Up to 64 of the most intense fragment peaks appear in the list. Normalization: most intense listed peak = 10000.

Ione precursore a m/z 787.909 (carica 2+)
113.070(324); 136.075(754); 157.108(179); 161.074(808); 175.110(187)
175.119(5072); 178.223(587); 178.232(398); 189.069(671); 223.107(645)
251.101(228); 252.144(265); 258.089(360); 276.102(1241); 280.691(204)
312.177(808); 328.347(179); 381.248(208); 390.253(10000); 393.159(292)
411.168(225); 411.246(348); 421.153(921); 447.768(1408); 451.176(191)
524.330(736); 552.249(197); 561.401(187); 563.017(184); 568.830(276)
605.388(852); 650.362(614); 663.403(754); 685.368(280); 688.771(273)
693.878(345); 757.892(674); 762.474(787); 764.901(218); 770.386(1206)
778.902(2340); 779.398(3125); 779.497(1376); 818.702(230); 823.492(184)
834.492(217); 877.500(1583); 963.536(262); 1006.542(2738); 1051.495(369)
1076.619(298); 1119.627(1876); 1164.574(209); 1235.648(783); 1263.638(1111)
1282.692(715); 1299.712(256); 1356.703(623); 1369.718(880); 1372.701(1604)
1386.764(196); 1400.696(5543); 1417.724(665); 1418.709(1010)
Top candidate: GMSYLEDVRLVHR [99%]
Modified residues: none
Molecular formula: C68H111N21O20S
Bonds covered: 10 of 12
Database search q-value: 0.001
Measured neutral mass: 1573.803 Da
Peak identities:
113.070(324) (n/a); 136.075(754) (immonium Y); 157.108(179) (y1-18); 161.074(808) (a2); 175.110(187) (n/a)
175.119(5072) (y1); 178.223(587) (n/a); 178.232(398) (n/a); 189.069(671) (b2); 223.107(645) (internal SY-28)
251.101(228) (internal SY); 252.144(265) (n/a); 258.089(360) (b3-18); 276.102(1241) (b3); 280.691(204) (n/a)
312.177(808) (y2); 328.347(179) (n/a); 381.248(208) (n/a); 390.253(10000) (y6^2); 393.159(292) (n/a)
411.168(225) (n/a); 411.246(348) (y3); 421.153(921) (b4-18); 447.768(1408) (y7^2); 451.176(191) (n/a)
524.330(736) (y4); 552.249(197) (b5); 561.401(187) (n/a); 563.017(184) (n/a); 568.830(276) (y9^2)
605.388(852) (n/a); 650.362(614) (y10^2); 663.403(754) (y5-17); 685.368(280) (y11-17^2); 688.771(273) (n/a)
693.878(345) (y11^2); 757.892(674) (n/a); 762.474(787) (y6-17); 764.901(218) (n/a); 770.386(1206) (n/a)
778.902(2340) (parent-18^2); 779.398(3125) (parent-17^2); 779.497(1376) (y6); 818.702(230) (n/a); 823.492(184) (n/a)
834.492(217) (n/a); 877.500(1583) (y7-17); 963.536(262) (n/a); 1006.542(2738) (y8-17); 1051.495(369) (b9)
1076.619(298) (n/a); 1119.627(1876) (y9-17); 1164.574(209) (b10); 1235.648(783) (a11); 1263.638(1111) (b11)
1282.692(715) (y10-17); 1299.712(256) (y10); 1356.703(623) (n/a); 1369.718(880) (y11-17); 1372.701(1604) (a12)
1386.764(196) (y11); 1400.696(5543) (b12); 1417.724(665) (n/a); 1418.709(1010) (n/a)

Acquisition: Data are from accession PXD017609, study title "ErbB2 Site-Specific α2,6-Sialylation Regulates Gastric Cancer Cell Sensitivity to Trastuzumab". Sample species: Homo sapiens. Sample details: material: ErbB2 immunoprecipitate, gel band. Enzymatic digestion was performed using trypsin. The fragmentation method was HCD, and the measurements were made on Orbitrap Fusion.